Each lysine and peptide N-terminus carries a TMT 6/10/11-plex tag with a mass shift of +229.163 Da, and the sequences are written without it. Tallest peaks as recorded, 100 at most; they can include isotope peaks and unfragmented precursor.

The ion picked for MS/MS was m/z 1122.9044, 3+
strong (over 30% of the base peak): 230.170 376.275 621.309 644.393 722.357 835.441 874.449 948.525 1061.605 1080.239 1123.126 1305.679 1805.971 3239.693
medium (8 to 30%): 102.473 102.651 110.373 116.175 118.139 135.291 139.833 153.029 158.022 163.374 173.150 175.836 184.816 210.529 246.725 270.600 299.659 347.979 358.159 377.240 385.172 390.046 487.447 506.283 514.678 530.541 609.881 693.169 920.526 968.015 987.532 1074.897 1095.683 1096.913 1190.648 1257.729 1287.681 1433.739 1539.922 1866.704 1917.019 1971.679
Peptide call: FEDTLLLEDQPTGENEM(+15.99)VIM(+15.99)RPGNK (confidence 0.99)
Molecular formula: C139[13C]8H238N34[15N]2O49S2 | Calculated monoisotopic mass: 3365.6889 Da | Precursor error: +0.7 ppm | Share of listed intensity explained: 46% | Protein match: Thioredoxin-interacting protein (TXNIP, A0A8C0QFP6) | Position in protein: 72-96 | Order not fixed by the main ion series: P11-R21, P22-N24
Peak assignments:
376.275 → y1 +K
644.393 → y4 +PGN
377.240 → b1 +F
506.283 → b2 +E
621.309 → b3 +D
722.357 → b4 +T
835.441 → b5 +L
948.525 → b6 +L
1061.605 → b7 +L
1190.648 → b8 +E
1305.679 → b9 +D
1433.739 → b10 +Q
1095.683 → y8-CH4SO
920.526 → a6
358.159 → int. LED
385.172 → int. PTGE
230.170 → tag ion

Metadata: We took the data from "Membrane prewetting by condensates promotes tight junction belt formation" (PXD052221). The biological material was derived from Canis lupus familiaris. Sample conditions: strain: MDCK-II. Digestion was done with trypsin. Analysis was carried out on Orbitrap Fusion Lumos.